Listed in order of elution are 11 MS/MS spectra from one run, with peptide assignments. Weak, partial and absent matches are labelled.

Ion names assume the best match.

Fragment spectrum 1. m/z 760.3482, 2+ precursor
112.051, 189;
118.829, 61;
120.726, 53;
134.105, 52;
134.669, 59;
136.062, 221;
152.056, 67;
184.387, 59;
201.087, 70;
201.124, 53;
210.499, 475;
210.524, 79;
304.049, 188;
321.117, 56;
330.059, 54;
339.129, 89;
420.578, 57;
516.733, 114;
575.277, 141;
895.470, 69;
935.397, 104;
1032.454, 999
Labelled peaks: 201.087: b(2); 201.124: internal SL; 516.733: y(10) 2+; 575.277: y(5); 935.397: y(9); 1032.454: y(10)
Match: EASSLPSSGEPESSR, 90%

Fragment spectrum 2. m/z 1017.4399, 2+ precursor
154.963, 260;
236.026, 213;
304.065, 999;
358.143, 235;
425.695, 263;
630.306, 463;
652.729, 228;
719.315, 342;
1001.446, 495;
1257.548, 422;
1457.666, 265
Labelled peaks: 358.143: b(3)-H2O; 630.306: y(6); 1001.446: y(10); 1257.548: y(13); 1457.666: y(15)
Match: EVM[Oxidation]SNEAANAAEGNPAGEEK, 60%

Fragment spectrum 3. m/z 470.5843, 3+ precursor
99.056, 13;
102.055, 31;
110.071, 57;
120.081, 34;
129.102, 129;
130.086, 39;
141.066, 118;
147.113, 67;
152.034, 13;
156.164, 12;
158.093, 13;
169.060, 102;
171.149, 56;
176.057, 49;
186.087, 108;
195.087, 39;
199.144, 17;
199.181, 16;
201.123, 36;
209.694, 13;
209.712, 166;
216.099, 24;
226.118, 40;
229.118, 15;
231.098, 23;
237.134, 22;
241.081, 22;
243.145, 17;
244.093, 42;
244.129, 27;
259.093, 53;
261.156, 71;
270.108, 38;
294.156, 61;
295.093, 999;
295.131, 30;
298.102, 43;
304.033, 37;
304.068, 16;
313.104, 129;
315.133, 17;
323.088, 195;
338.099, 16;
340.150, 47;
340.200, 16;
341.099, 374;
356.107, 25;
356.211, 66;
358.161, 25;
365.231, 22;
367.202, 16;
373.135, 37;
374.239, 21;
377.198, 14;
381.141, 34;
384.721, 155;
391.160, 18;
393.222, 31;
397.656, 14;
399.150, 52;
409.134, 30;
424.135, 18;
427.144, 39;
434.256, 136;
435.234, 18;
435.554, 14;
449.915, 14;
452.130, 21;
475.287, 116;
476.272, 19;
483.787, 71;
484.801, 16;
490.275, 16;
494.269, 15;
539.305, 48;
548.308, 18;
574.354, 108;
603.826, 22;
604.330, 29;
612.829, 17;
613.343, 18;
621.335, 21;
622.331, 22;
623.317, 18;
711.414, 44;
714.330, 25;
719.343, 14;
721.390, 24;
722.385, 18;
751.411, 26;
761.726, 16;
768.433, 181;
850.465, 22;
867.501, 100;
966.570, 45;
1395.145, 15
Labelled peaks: 102.055: E immonium; 110.071: H immonium; 129.102: y(1)-H2O; 130.086: y(1)-NH3; 147.113: y(1); 158.093: a(2); 169.060: b(2)-NH3; 186.087: b(2); 243.145: y(2)-H2O; 244.129: y(2)-NH3; 261.156: y(2); 294.156: internal VGH; 298.102: b(3)-NH3; 315.133: b(3); 340.150: internal EEV-H2O; 356.211: y(6) 2+; 358.161: internal EEV; 373.135: internal NEE; 374.239: y(3); 384.721: y(7) 2+; 393.222: internal VVGH; 427.144: b(4)-NH3; 434.256: y(8) 2+; 475.287: y(4); 483.787: y(9) 2+; 539.305: y(10)-H2O 2+; 548.308: y(10) 2+; 574.354: y(5); 603.826: y(11)-H2O 2+; 604.330: y(11)-H2O 2+ isotope; 612.829: y(11) 2+; 623.317: b(12)-H2O 2+; 711.414: y(6); 751.411: y(7)-NH3; 768.433: y(7); 850.465: y(8)-NH3; 867.501: y(8); 966.570: y(9)
Match: ANEEVVGHVTLNK, 99%

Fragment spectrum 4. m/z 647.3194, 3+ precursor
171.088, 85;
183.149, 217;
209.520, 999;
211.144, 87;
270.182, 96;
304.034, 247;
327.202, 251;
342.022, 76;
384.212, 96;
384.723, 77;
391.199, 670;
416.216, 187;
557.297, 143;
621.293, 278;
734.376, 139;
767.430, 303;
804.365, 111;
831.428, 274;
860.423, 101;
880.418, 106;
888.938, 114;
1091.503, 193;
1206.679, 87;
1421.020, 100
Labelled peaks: 270.182: b(3); 327.202: y(3)-CH4SO; 391.199: y(3); 416.216: y(7) 2+; 557.297: y(5)-CH4SO; 621.293: y(5); 734.376: y(6); 767.430: y(7)-CH4SO; 831.428: y(7); 880.418: b(8); 1091.503: b(11)-H2O
Match: VGIEQTHDAGTPITEPM[Oxidation]K, 90%

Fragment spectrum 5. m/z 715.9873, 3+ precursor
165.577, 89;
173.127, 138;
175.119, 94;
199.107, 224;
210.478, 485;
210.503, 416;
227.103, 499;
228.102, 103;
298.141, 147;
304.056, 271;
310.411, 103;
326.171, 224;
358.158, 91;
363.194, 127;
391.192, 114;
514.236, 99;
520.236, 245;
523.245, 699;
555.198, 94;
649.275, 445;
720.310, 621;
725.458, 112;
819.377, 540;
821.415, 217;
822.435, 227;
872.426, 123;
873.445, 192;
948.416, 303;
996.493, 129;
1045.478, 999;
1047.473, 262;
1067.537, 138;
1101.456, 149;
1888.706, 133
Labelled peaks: 175.119: y(1); 199.107: internal PE-CO; 227.103: internal PE; 228.102: b(3)-H2O; 298.141: internal APE; 326.171: internal PEV; 391.192: y(3); 514.236: y(9)-H2O 2+; 520.236: y(4); 523.245: y(9) 2+; 649.275: y(5); 720.310: y(6); 819.377: y(7); 948.416: y(8); 1045.478: y(9); 1101.456: b(12)
Match: GTSSEEDAGPVAPEVAEEESR, 90%

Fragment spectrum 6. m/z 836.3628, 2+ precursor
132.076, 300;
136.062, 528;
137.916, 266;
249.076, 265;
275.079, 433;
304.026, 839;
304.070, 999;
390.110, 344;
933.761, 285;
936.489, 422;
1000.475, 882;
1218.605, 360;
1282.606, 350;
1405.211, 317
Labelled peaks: 275.079: b(2); 390.110: b(3); 936.489: y(8)-CH4SO; 1000.475: y(8); 1282.606: y(11)
Match: NC[Carbamidomethyl]DPNAPLM[Oxidation]M[Oxidation]YVSK, 60%

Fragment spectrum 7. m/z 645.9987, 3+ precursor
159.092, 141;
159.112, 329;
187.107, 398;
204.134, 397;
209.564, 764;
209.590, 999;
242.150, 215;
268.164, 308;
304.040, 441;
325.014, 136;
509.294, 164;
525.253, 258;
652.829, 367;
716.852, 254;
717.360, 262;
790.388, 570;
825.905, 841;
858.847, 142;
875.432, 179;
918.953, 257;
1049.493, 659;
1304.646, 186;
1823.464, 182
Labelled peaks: 159.112: a(2); 187.107: b(2); 204.134: y(2); 268.164: b(3)-H2O; 509.294: y(10) 2+; 652.829: y(13) 2+; 716.852: y(14) 2+; 717.360: y(14) 2+ isotope; 790.388: y(15) 2+; 825.905: y(16) 2+; 875.432: y(17) 2+; 918.953: y(18) 2+; 1304.646: y(13)
Match: VSVAFQGDDARVLTSGEGK, 90%

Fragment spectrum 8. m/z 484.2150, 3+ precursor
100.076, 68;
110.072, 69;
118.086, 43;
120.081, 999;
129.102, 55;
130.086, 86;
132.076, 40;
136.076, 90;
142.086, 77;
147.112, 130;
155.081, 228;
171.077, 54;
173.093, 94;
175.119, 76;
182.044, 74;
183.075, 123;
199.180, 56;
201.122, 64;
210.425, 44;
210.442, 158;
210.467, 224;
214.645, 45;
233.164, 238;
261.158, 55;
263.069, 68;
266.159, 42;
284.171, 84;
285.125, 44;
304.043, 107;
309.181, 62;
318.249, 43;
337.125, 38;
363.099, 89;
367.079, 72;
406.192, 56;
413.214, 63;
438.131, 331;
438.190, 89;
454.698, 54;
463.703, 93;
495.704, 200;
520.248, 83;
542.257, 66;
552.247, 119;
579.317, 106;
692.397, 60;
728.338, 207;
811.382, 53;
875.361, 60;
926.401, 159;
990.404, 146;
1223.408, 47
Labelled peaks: 110.072: H immonium; 120.081: F immonium; 129.102: y(1)-H2O; 130.086: y(1)-NH3; 147.112: y(1); 173.093: a(2); 183.075: b(2)-H2O; 233.164: internal FL-CO; 261.158: internal FL; 263.069: internal DM[Oxidation]; 266.159: y(2)-H2O; 284.171: y(2); 406.192: y(6)-CH4SO 2+; 413.214: y(3); 438.190: y(6) 2+; 463.703: y(7)-CH4SO 2+; 495.704: y(7) 2+; 520.248: y(8)-CH4SO 2+; 542.257: y(4); 552.247: y(8) 2+; 728.338: y(5); 926.401: y(7)-CH4SO; 990.404: y(7)
Match: EAFLDM[Oxidation]WEEHK, 99%

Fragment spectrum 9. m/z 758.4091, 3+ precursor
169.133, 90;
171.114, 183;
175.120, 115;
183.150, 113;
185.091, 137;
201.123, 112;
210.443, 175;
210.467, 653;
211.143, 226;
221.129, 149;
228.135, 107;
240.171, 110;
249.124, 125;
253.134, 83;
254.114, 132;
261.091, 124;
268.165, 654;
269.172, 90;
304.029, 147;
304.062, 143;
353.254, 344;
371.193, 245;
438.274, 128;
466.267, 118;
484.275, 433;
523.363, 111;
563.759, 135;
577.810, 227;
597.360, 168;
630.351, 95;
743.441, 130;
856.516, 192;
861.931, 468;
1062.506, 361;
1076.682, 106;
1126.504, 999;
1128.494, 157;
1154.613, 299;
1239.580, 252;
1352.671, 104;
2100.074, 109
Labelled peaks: 171.114: b(2); 228.135: b(3); 268.165: internal GPL; 371.193: internal PSSV; 438.274: b(5); 484.275: internal PSSVI; 563.759: y(9) 2+; 597.360: internal PSSVII; 861.931: y(15) 2+; 1062.506: y(9)-CH4SO; 1126.504: y(9); 1239.580: y(10); 1352.671: y(11)
Match: AVGPLIPSSVIIPTDM[Oxidation]KDFEK, 90%

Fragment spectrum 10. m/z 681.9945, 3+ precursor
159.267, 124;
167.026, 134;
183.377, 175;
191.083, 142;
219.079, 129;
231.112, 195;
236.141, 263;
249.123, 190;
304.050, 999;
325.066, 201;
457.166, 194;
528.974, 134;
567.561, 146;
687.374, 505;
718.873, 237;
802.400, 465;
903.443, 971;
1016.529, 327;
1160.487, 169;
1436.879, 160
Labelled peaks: 219.079: internal SM; 249.123: a(2); 687.374: y(6); 802.400: y(7); 903.443: y(8); 1016.529: y(9)
Match: EFESFAVSMLTDNGEVLR, 60%

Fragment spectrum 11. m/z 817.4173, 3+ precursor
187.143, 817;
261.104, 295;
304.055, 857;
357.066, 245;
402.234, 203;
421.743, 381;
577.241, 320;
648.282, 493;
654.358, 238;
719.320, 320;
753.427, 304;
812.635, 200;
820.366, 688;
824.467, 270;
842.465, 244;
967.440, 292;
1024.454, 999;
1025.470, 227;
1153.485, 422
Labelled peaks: 187.143: a(2); 577.241: y(5); 648.282: y(6); 654.358: b(6)-H2O; 719.320: y(7); 820.366: y(8); 967.440: y(9); 1024.454: y(10); 1153.485: y(11)
Match: TLPVFNLTVALQEGFTAADDAEK, 90%

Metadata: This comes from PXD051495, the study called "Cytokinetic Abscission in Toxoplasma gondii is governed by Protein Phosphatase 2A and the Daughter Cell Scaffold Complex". The specimen is from Toxoplasma gondii. The study characterizes a predicted protein phosphatase 2A complex (PP2A-2) and Daughter Cell Scaffold proteins needed for cytokinetic abscission in Toxoplasma gondii tachyzoites. Co-immunoprecipitation of epitope-tagged PP2A-A2 (myc) and PP2A-C2 (Ty) from conditional knockdown strains, with the parental DiCre strain as control, was analysed by mass spectrometry to find interacting partners, in one biological replicate; the soluble input fraction was also analysed. Proteolysis: trypsin. Instrument used: Q Exactive HF.